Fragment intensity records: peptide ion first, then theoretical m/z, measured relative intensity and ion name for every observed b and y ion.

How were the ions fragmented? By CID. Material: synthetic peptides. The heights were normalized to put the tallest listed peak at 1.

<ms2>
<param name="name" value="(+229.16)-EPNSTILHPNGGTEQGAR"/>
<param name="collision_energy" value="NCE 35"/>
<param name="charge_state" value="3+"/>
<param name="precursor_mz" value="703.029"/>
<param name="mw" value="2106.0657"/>
<mzs>303.18 331.17 359.21 431.24 445.21 493.74 560.28 561.31 562.27 570.31 609.84 618.81 657.34 661.33 666.86 675.35 695.37 718.35 758.39 774.40 775.37 838.93 871.47 874.94 889.41 902.96 931.47 966.98 984.56 986.47 1121.62 1123.52 1236.61</mzs>
<intensities>0.010 0.030 0.060 0.060 0.010 0.130 0.050 0.260 0.110 0.020 0.040 0.040 0.050 0.040 0.320 0.100 0.020 0.040 0.090 0.030 0.110 0.090 0.240 0.130 0.090 0.020 0.020 0.070 0.520 1.000 0.130 0.080 0.020</intensities>
<ion>"y3" "y6^2" "b1" "y4" "y9^2" "y10^2" "y5" "b8^2" "y11^2" "b3" "b9^2" "y12^2" "b4" "y6" "b10^2" "y13^2" "b11^2" "y7" "b5" "b13^2" "y8" "b14^2" "b6" "y17^2" "y9" "b15^2" "b16^2" "b17^2" "b7" "y10" "b8" "y11" "y12"</ion>
</ms2>

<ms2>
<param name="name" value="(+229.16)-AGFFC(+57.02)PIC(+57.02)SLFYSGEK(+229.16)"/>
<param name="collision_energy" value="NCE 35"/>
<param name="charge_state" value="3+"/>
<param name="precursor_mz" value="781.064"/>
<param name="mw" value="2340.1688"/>
<mzs>301.21 376.28 480.26 505.30 562.34 649.37 652.37 660.33 716.87 812.40 845.41 959.50 992.48 1020.99 1022.53 1072.59 1159.62 1182.56 1269.60 1382.68 1529.75</mzs>
<intensities>0.017 0.611 0.169 0.526 1.000 0.950 0.186 0.119 0.068 0.814 0.034 0.322 0.017 0.034 0.237 0.034 0.051 0.085 0.051 0.153 0.051</intensities>
<ion>"b1" "y1" "y6^2" "b3" "y3" "y4" "b4" "y9^2" "y10^2" "b5" "y12^2" "y6" "y14^2" "y15^2" "b7" "y7" "y8" "b8" "b9" "b10" "b11"</ion>
</ms2>

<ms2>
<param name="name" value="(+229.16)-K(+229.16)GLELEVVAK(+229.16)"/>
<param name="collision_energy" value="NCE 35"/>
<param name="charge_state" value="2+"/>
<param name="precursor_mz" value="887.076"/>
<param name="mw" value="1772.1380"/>
<mzs>376.28 444.29 447.31 500.33 546.38 564.86 565.36 587.43 614.39 644.45 645.45 663.92 699.44 757.53 774.49 999.66 1016.62 1128.70 1129.70 1186.72 1227.77 1326.84 1397.88</mzs>
<intensities>1.000 0.030 0.450 0.020 0.290 0.200 0.040 0.360 0.240 0.200 0.390 0.130 0.120 0.270 0.370 0.150 0.120 0.440 0.190 0.400 0.340 0.430 0.290</intensities>
<ion>"y1" "y6^2" "y2" "b5^2" "y3" "b6^2" "y8^2" "b1" "b7^2" "b2" "y4" "b8^2" "b9^2" "b3" "y5" "b5" "y7" "b6" "y8" "y9" "b7" "b8" "b9"</ion>
</ms2>

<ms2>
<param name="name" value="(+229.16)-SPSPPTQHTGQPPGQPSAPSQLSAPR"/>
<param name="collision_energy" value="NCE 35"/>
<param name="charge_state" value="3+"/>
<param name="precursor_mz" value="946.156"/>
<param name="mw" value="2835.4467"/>
<mzs>272.17 317.20 343.21 379.71 430.24 501.29 531.28 543.32 555.80 581.81 598.34 610.32 619.83 671.38 674.35 696.87 722.87 745.39 758.42 771.40 796.44 799.91 809.42 837.93 855.47 863.94 888.46 912.47 924.50 926.51 955.98 956.98 991.50 1013.54 1040.03 1061.56 1071.54 1110.59 1147.57 1162.61 1168.59 1204.11 1219.63 1238.65 1247.63 1260.63 1283.15 1295.67 1331.67 1347.69 1392.72 1444.74 1489.78 1598.81 1674.86 1726.87 1775.90</mzs>
<intensities>0.010 0.020 0.020 0.050 0.030 0.050 0.030 0.020 0.020 0.020 0.010 0.040 0.030 0.030 0.430 0.030 0.060 1.000 0.020 0.040 0.050 0.120 0.020 0.040 0.160 0.490 0.060 0.090 0.180 0.100 0.020 0.010 0.080 0.020 0.030 0.070 0.030 0.360 0.020 0.020 0.040 0.010 0.030 0.040 0.020 0.030 0.020 0.060 0.050 0.360 0.090 0.010 0.260 0.010 0.020 0.010 0.010</intensities>
<ion>"y2" "b1" "y3" "y7^2" "y4" "b3" "b8^2" "y5" "y11^2" "b9^2" "b4" "b10^2" "y12^2" "y6" "b11^2" "y14^2" "b12^2" "y15^2" "y7" "b13^2" "b6" "b14^2" "y16^2" "y17^2" "y8" "b15^2" "y18^2" "b16^2" "b7" "y9" "b17^2" "y19^2" "b18^2" "y10" "b19^2" "b8" "y21^2" "y11" "b21^2" "b9" "y23^2" "b22^2" "b10" "y12" "b23^2" "y25^2" "b24^2" "y13" "b25^2" "b11" "y14" "b12" "y15" "b14" "y17" "b15" "y18"</ion>
</ms2>

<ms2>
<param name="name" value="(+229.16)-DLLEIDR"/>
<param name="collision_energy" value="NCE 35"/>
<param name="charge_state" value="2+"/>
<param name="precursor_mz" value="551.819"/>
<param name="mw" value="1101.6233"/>
<mzs>175.12 290.15 345.20 403.23 458.28 532.27 571.37 645.36 700.41 758.44 813.49 928.52</mzs>
<intensities>0.330 0.020 0.260 0.350 0.150 0.050 0.220 0.080 0.770 0.270 0.200 1.000</intensities>
<ion>"y1" "y2" "b1" "y3" "b2" "y4" "b3" "y5" "b4" "y6" "b5" "b6"</ion>
</ms2>

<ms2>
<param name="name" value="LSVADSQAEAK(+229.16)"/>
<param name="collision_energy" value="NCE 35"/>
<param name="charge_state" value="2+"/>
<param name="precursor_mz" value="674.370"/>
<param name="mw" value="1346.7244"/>
<mzs>201.12 300.19 371.23 376.28 431.75 447.31 486.26 489.26 524.78 573.29 574.31 576.36 617.83 647.39 701.35 772.38 775.45 862.48 901.43 972.46 977.51 1048.55</mzs>
<intensities>0.037 0.056 0.111 0.833 0.056 0.629 0.204 0.185 0.130 0.130 0.463 0.796 0.148 1.000 0.222 0.296 0.259 0.352 0.204 0.296 0.370 0.148</intensities>
<ion>"b2" "b3" "b4" "y1" "y6^2" "y2" "b5" "y7^2" "y8^2" "b6" "y9^2" "y3" "y10^2" "y4" "b7" "b8" "y5" "y6" "b9" "b10" "y7" "y8"</ion>
</ms2>

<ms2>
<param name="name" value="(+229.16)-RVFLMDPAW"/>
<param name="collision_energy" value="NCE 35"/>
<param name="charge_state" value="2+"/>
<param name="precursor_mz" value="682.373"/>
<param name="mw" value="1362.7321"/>
<mzs>276.13 373.19 438.77 488.21 496.28 544.81 580.33 632.41 745.49 876.53 991.56 1159.65</mzs>
<intensities>0.010 0.060 0.020 0.010 1.000 0.030 0.100 0.020 0.020 0.020 0.180 0.020</intensities>
<ion>"y2" "y3" "b5^2" "y4" "b6^2" "b7^2" "b8^2" "b3" "b4" "b5" "b6" "b8"</ion>
</ms2>

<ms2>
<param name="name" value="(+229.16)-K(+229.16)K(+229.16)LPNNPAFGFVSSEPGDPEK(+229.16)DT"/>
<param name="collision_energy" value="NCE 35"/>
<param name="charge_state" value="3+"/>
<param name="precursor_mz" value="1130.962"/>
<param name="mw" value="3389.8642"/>
<mzs>472.85 529.39 544.28 587.43 592.35 634.94 691.96 740.48 776.00 818.45 849.54 878.05 933.47 944.69 951.58 990.49 1001.12 1004.99 1044.63 1057.77 1062.01 1087.55 1088.15 1152.67 1154.82 1167.56 1201.20 1216.59 1229.71 1268.87 1287.22 1303.62 1335.75 1382.91 1390.65 1400.27 1489.72 1551.00 1636.79 1693.81 1698.07 1840.88</mzs>
<intensities>0.020 0.040 0.010 0.020 0.050 0.050 0.150 0.070 0.200 0.780 0.220 0.190 0.020 0.050 0.430 0.030 0.470 0.010 0.160 0.140 0.020 0.530 0.270 0.530 0.010 0.020 0.010 0.030 0.020 0.050 1.000 0.070 0.010 0.100 0.160 0.030 0.050 0.030 0.020 0.050 0.020 0.010</intensities>
<ion>"b2^2" "b3^2" "y8^2" "b1" "y3" "b5^2" "b6^2" "b7^2" "b8^2" "y5" "b9^2" "b10^2" "y6" "b2" "b11^2" "y7" "b12^2" "y17^2" "b13^2" "b3" "y18^2" "y8" "b14^2" "b15^2" "b4" "y20^2" "b16^2" "y9" "b17^2" "b5" "b18^2" "y10" "b19^2" "b6" "y11" "b20^2" "y12" "b8" "y13" "y14" "b9" "y15"</ion>
</ms2>

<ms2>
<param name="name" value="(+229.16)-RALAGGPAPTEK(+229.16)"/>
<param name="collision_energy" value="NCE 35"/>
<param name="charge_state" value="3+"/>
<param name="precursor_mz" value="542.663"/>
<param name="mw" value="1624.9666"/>
<mzs>285.70 303.69 321.22 349.73 352.21 376.28 378.24 386.27 426.77 436.26 457.31 462.28 464.77 493.28 505.32 510.81 561.34 570.39 585.34 606.37 620.86 625.86 641.43 698.45 703.42 755.47 774.46 852.53 871.51 923.56 928.53</mzs>
<intensities>0.010 0.020 0.020 0.030 0.410 0.180 0.150 0.010 0.410 0.020 0.020 1.000 0.010 0.020 0.250 0.140 0.070 0.020 0.010 0.280 0.020 0.080 0.090 0.060 0.800 0.160 0.080 0.010 0.020 0.280 0.010</intensities>
<ion>"b3^2" "y3^2" "b4^2" "b5^2" "y4^2" "y1" "b6^2" "b1" "b7^2" "y6^2" "b2" "b8^2" "y7^2" "y8^2" "y2" "b9^2" "b10^2" "b3" "y10^2" "y3" "y11^2" "b11^2" "b4" "b5" "y4" "b6" "y5" "b7" "y6" "b8" "y7"</ion>
</ms2>

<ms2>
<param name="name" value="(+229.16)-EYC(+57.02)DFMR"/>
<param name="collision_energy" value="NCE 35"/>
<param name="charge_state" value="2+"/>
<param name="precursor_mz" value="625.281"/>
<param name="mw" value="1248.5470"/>
<mzs>306.16 359.21 453.23 522.28 568.25 682.31 728.29 797.33 891.35 944.40 1075.44</mzs>
<intensities>0.020 0.090 0.770 0.050 0.040 0.050 0.040 1.000 0.100 0.180 0.120</intensities>
<ion>"y2" "b1" "y3" "b2" "y4" "b3" "y5" "b4" "y6" "b5" "b6"</ion>
</ms2>

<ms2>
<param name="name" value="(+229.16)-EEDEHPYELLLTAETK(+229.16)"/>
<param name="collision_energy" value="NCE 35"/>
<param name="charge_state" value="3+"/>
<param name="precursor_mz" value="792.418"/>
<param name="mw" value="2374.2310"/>
<mzs>359.21 376.28 389.73 435.20 477.32 483.72 502.81 565.25 603.28 606.37 629.77 677.40 686.32 705.41 732.32 742.86 753.93 778.45 799.40 849.92 869.38 885.44 886.99 891.53 944.50 949.96 1000.49 1004.62 1009.02 1117.70</mzs>
<intensities>0.030 0.150 0.010 0.010 0.220 0.010 0.020 0.050 0.110 0.320 0.190 0.290 0.750 0.010 0.030 1.000 0.030 0.300 0.250 0.110 0.140 0.070 0.040 0.180 0.010 0.440 0.330 0.060 0.010 0.020</intensities>
<ion>"b1" "y1" "y5^2" "b5^2" "y2" "b6^2" "y7^2" "b7^2" "b3" "y3" "b8^2" "y4" "b9^2" "y10^2" "b4" "b10^2" "y11^2" "y5" "b11^2" "b12^2" "b5" "b13^2" "y13^2" "y6" "y14^2" "b14^2" "b15^2" "y7" "y15^2" "y8"</ion>
</ms2>

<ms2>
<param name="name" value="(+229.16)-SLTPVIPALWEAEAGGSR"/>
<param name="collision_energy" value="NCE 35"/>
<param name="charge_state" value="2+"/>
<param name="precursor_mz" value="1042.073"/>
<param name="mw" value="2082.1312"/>
<mzs>317.20 376.19 430.29 447.23 531.33 576.27 628.39 647.31 727.46 728.38 776.35 776.91 840.54 937.59 962.43 1008.63 1075.52 1121.71 1146.55 1243.61 1307.79 1356.69 1436.84 1455.76 1507.87 1552.81 1636.91 1653.86 1766.94 1909.03</mzs>
<intensities>0.080 0.010 0.200 0.080 0.480 0.010 0.010 0.110 0.340 0.080 0.030 0.010 0.450 0.010 0.080 0.040 0.040 0.050 0.040 1.000 0.020 0.160 0.050 0.040 0.010 0.870 0.050 0.140 0.050 0.010</intensities>
<ion>"b1" "y4" "b2" "y5" "b3" "y6" "b4" "y7" "b5" "y14^2" "y8" "y15^2" "b6" "b7" "y9" "b8" "y10" "b9" "y11" "y12" "b10" "y13" "b11" "y14" "b12" "y15" "b13" "y16" "y17" "b17"</ion>
</ms2>

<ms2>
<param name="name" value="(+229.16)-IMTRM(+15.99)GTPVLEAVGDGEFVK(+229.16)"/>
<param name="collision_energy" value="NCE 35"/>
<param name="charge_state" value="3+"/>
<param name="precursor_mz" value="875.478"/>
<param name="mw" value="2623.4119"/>
<mzs>343.25 376.28 474.29 475.34 616.84 622.41 673.38 696.88 731.44 737.90 746.42 751.46 773.42 794.94 808.48 822.95 845.47 851.47 908.98 923.50 937.49 980.53 1002.01 1036.55 1076.07 1079.59 1125.08 1141.59 1150.63 1232.67</mzs>
<intensities>0.118 0.529 0.059 0.177 0.059 0.412 0.235 0.177 0.059 0.412 0.059 0.177 0.824 0.118 0.941 0.471 0.177 0.353 1.000 0.235 0.118 0.824 0.412 0.118 0.235 0.235 0.177 0.118 0.177 0.118</intensities>
<ion>"b1" "y1" "b2" "y2" "b9^2" "y3" "b10^2" "y11^2" "b4" "b11^2" "y12^2" "y4" "b12^2" "y13^2" "y5" "b13^2" "y14^2" "b14^2" "b15^2" "y6" "b16^2" "y7" "b17^2" "b7" "y18^2" "y8" "b19^2" "y19^2" "y9" "b9"</ion>
</ms2>

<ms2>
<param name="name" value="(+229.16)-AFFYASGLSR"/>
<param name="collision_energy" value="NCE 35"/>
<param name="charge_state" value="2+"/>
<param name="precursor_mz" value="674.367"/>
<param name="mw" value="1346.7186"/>
<mzs>262.15 301.21 375.24 432.26 448.28 450.73 519.29 590.33 595.34 753.39 758.41 829.44 900.46 916.48 973.50 1047.53 1086.58 1173.61</mzs>
<intensities>0.030 0.560 0.020 0.100 0.510 0.060 0.170 0.300 0.660 0.590 0.700 0.530 0.750 0.300 0.680 1.000 0.390 0.310</intensities>
<ion>"y2" "b1" "y3" "y4" "b2" "y8^2" "y5" "y6" "b3" "y7" "b4" "b5" "y8" "b6" "b7" "y9" "b8" "b9"</ion>
</ms2>